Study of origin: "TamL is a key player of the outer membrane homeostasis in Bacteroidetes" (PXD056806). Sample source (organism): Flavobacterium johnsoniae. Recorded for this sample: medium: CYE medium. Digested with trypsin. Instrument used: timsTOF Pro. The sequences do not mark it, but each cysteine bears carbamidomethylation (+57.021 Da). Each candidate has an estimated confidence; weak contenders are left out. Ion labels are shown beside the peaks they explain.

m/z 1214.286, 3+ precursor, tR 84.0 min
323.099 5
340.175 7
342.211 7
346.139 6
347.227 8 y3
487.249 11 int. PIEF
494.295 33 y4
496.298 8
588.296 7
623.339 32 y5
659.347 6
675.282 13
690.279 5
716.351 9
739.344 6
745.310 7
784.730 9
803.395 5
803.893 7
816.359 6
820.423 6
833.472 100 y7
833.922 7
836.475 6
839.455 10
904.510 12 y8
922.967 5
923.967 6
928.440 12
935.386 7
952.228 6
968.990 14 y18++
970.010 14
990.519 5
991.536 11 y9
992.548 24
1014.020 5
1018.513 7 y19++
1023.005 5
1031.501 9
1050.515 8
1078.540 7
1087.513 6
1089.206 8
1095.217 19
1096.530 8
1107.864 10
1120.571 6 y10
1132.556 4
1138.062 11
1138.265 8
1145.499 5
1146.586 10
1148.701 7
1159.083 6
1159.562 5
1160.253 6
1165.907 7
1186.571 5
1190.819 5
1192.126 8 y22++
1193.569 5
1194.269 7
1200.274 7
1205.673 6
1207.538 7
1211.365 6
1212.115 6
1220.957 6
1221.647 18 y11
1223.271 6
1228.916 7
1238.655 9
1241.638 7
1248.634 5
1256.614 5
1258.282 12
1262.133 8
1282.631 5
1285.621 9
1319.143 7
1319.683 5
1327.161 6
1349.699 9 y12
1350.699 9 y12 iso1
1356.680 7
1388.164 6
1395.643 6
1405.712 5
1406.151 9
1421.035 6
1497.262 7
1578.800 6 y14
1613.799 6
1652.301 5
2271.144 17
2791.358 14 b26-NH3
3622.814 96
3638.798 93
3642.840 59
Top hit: LEVPNADLENYIYAVSALSQTQTESAPIEFSIK
ID confidence: 90%
Calculated mass: 3639.8196 Da
Explained intensity: 26%
Bonds covered: 13 of 32
Protein match: Uncharacterized lipoprotein YddW, UPF0748 family (SAMN05444388_102369, A0A1M5J3A6)
Residues: 461-493